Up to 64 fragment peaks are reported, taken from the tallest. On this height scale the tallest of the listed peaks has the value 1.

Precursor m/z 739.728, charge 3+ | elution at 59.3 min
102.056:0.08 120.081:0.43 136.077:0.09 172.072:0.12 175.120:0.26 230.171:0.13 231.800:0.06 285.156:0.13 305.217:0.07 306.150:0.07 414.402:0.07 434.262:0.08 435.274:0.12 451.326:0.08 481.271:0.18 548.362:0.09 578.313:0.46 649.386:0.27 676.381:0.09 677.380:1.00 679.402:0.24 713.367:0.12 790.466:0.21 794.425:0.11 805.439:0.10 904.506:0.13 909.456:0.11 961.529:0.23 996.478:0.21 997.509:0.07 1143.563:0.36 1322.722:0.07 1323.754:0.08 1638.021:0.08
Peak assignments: 102.056: imm. E, 120.081: imm. F, 172.072: int NG, 175.120: y1, 285.156: int ING, 305.217: intact tag, 434.262: b1, 435.274: y3, 548.362: y4, 578.313: b3, 649.386: a4, 677.380: b4, 679.402: y5, 790.466: b5, 794.425: y6, 904.506: b6, 909.456: y7, 961.529: b7, 996.478: y8, 1143.563: y9
Possible peptides:
1) [TMTpro]-ESGVINGLFSDDMLFLR - secure, 99%
Formula: C93[13C]7H158N22[15N]2O30S
Share of listed intensity explained: 78%
Cleavages seen: 14 of 16
Protein: WD repeat-containing protein 47 (Wdr47, Q8CGF6)
Location: 37-53
Protein's organism: Mus musculus
Order not shown by the fragments: S2-G3, F15-L16

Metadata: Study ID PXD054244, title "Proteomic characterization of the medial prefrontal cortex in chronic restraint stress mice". Species sampled: Mus musculus. The sample: material: medial prefrontal cortex. Proteolysis was carried out with trypsin. MS used: Orbitrap Fusion Lumos.